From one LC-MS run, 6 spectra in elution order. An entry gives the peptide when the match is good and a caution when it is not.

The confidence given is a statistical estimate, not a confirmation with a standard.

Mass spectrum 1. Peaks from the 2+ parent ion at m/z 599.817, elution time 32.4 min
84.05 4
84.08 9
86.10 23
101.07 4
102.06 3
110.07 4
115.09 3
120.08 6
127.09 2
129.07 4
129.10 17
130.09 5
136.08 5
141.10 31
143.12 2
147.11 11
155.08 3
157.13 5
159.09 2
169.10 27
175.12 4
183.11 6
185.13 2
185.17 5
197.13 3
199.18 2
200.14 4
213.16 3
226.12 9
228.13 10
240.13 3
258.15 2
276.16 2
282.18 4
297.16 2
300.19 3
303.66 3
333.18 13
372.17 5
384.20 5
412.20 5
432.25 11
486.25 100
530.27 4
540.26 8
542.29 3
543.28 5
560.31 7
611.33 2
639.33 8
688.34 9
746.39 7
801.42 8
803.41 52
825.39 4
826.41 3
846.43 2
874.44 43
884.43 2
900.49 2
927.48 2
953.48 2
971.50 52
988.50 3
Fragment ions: none made
Top hit: no peptide assigned

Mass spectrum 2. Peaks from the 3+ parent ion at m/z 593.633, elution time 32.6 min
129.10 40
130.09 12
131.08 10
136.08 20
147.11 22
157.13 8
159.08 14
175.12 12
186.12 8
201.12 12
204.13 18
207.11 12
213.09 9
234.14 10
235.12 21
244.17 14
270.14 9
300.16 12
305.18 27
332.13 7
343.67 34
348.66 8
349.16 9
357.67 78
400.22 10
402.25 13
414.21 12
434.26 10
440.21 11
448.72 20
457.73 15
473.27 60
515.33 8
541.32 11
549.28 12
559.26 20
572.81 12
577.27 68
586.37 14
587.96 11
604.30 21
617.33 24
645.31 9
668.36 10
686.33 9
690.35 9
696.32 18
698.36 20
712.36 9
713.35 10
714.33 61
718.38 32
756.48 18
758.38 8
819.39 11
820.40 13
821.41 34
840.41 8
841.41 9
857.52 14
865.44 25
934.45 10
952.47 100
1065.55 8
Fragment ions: 147.11: y(1)+ +K; 204.13: y(2)+ +G; 305.18: y(3)+ +T; 473.27: y(5)+ +PA; 617.33: y(7)+ +GS; 718.38: y(8)+ +T; 865.44: y(9)+ +F; 952.47: y(10)+ +S; 1065.55: y(11)+ +I; 349.16: b(3)+ +[+57.0215]-HPG; 577.27: b(5)+ +ID; 714.33: b(6)+ +H; 357.67: b(6)++; 414.21: b(7)++ +I; 457.73: b(8)++ +S; 129.10: y(1)-H2O+; 130.09: y(1)-NH3+; 186.12: y(2)-H2O+; 934.45: y(10)-H2O+; 559.26: b(5)-H2O+; 696.32: b(6)-H2O+; 348.66: b(6)-H2O++; 448.72: b(8)-H2O++; 549.28: a(5)+; 686.33: a(6)+; 587.96: precursor-NH3+++; 131.08: internal TG-CO; 159.08: internal TG; 201.12: internal IS; 270.14: internal PAT
Top hit: [+57.0215]-HPGIDHISFTGSPATGK (prob. 40%) / HPGID[+57.0215]HISFTGSPATGK (prob. 25%) / something unlisted (prob. 35%)
Same sequence; the site is what is uncertain.

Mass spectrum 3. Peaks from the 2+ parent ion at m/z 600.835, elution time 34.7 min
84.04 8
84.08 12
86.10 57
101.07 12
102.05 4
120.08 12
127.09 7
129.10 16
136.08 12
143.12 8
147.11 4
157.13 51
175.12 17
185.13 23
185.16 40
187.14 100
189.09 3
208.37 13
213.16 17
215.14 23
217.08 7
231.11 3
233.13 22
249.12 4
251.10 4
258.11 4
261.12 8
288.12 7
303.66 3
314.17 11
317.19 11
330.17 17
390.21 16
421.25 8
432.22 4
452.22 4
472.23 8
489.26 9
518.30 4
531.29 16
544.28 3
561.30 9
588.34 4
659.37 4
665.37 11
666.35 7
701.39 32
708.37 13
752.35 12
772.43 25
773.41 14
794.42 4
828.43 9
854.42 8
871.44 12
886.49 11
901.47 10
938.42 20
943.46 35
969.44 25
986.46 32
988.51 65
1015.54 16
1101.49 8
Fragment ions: 147.11: y(1)+ +K; 489.26: y(4)+ +QVD; 588.34: y(5)+ +V; 659.37: y(6)+ +A; 773.41: y(7)+ +N; 886.49: y(8)+ +L; 1015.54: y(9)+ +E; 185.13: b(2)+ +AI; 314.17: b(3)+ +E; 129.10: y(1)-H2O+; 472.23: y(4)-NH3+; 157.13: a(2)+; 84.04: immonium E-H2O; 84.08: immonium K-NH3; 86.10: immonium L/I; 101.07: immonium Q; 102.05: immonium E
Top hit: AIELNAVQVDK as its M+1 isotope (prob. 95%)
Modifications: none

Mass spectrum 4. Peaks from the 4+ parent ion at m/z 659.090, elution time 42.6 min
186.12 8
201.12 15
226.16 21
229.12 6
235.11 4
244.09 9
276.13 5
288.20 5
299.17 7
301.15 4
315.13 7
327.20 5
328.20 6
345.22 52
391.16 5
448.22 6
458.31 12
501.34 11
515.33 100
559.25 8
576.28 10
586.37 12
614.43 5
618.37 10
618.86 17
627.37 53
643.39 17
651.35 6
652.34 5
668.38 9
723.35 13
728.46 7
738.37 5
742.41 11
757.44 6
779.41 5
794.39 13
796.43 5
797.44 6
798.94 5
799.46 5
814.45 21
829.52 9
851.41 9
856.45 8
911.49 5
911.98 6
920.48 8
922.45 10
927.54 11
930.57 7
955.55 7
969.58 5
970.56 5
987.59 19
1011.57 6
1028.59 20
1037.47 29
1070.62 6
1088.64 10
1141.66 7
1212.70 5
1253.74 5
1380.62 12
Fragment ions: none made
Top hit: unassigned

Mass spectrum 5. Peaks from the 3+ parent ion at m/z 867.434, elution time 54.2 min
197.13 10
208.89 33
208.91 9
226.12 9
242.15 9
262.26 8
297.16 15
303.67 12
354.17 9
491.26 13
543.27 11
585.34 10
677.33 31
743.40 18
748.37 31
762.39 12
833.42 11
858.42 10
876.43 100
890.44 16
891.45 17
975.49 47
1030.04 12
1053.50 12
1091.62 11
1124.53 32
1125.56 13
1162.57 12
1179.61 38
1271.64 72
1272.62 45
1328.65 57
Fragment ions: 491.26: y(4)+; 677.33: y(5)+ +W; 748.37: y(6)+ +A; 876.43: y(8)+ +GA; 975.49: y(9)+ +V; 1271.64: y(12)+ +PAQ; 1328.65: y(13)+ +G; 1125.56: b(11)+; 1272.62: b(12)+ +F; 891.45: b(18)++; 858.42: y(8)-H2O+; 543.27: y(10)-H2O++; 226.12: internal GPA; 242.15: internal VAA; 297.16: internal PAQ; 354.17: internal GPAQ
Top hit: SR[+14.0157]TYGVAAAYAFGPAQVGAAWTQSR (prob. 35%) / something unlisted (prob. 65%)

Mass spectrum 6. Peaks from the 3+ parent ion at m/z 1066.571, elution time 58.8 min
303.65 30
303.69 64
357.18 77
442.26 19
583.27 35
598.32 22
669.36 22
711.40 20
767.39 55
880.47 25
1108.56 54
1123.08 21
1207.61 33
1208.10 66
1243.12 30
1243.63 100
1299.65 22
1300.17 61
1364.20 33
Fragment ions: 583.27: y(5)+; 767.39: y(7)+ +AL; 880.47: y(8)+ +L; 1108.56: y(21)++; 1208.10: y(24)++ +GAA; 1243.63: y(25)++ +A; 1300.17: y(26)++ +L; 1364.20: y(28)++ +GA; 357.18: b(4)+; 598.32: b(7)+ +LGA; 711.40: b(8)+ +L
Top hit: LGADLGALAGAASPSDHATDILN[+0.9840]ALLALGYSEK as its M+1 isotope (prob. 85%) / LGADLGALAGAASPSDHATDILNALLALGYSEK as its M+2 isotope (prob. 5%)
A deamidated peptide is hard to tell from a heavier isotope of the unmodified one.
Modifications: deamidation on N23

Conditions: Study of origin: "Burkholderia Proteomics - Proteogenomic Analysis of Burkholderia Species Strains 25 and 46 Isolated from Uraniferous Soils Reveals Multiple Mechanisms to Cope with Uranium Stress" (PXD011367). Organism(s): Burkholderia sp. H5.7(2011). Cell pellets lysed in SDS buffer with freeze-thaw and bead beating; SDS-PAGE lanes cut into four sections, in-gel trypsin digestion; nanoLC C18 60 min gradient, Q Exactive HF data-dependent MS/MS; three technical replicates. Experimental condition: strain: SRS-46; genome: SAMN08567954; material: cells; treatment: uranyl nitrate; dose: 1000 µM uranium; time: 1 day; medium: 4 M medium with 0.04% yeast extract. The proteins had been digested by trypsin.